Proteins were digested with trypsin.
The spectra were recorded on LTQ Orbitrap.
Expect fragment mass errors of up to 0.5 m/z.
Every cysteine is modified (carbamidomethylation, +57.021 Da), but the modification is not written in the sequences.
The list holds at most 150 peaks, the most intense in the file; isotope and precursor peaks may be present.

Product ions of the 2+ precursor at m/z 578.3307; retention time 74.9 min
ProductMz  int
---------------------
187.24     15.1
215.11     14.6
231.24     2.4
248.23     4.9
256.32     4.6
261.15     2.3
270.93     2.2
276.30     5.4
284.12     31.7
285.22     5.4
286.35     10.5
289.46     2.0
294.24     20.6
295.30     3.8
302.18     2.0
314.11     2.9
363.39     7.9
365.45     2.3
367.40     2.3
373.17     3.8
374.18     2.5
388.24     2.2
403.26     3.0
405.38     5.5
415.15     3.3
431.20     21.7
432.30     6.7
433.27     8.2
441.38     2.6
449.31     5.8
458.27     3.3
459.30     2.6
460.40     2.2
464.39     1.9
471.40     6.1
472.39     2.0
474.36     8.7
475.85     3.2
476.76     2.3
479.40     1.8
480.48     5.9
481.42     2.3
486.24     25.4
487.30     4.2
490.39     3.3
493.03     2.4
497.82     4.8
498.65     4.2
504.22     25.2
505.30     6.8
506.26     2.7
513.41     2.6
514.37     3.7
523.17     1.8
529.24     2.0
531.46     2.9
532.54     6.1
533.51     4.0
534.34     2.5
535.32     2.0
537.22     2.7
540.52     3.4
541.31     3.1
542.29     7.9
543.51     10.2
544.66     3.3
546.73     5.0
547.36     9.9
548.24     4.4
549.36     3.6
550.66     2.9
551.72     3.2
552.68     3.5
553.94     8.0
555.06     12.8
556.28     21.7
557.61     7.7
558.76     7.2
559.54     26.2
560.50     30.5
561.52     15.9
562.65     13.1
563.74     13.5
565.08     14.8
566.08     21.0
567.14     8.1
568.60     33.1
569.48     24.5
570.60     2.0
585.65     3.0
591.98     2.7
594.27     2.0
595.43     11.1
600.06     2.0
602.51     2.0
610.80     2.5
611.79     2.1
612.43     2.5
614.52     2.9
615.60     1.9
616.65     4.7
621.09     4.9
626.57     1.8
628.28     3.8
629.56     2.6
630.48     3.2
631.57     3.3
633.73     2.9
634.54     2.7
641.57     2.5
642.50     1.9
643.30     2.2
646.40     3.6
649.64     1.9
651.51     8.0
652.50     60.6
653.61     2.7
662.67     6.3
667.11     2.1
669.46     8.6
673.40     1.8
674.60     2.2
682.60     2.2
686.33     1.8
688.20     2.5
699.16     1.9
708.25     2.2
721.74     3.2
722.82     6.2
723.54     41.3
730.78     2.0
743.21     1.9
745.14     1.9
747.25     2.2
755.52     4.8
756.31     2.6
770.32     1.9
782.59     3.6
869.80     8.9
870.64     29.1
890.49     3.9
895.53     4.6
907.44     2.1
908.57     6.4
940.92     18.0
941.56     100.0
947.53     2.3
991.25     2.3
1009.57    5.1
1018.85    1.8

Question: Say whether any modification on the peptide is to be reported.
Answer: Yes, the peptide bears a heavy SILAC label on K11.

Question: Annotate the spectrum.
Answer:
187.24  a2
215.11  b2
286.35  b3
367.40  y3
405.38  a4
433.27  b4
486.24  b5-H2O
487.30  b5-H2O iso1
504.22  b5
505.30  b5 iso1
543.51  b6-H2O
544.66  b6-H2O iso1
595.43  y5
652.50  y6
653.61  y6 iso1
723.54  y7
870.64  y8
941.56  y9

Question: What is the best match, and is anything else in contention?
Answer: TIAFAGPMLTK(+6), 0.99

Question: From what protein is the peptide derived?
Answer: ATP-dependent RNA helicase DBP8 (DBP8, P38719), residues 53 to 63.

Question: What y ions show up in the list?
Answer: y3, y5, y6, y7, y8 and y9.

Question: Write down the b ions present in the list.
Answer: b2, b3, b4 and b5.

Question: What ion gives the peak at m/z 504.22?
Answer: m/z 504.22 = b5; the first 5 residues (TIAFA), charge 1+.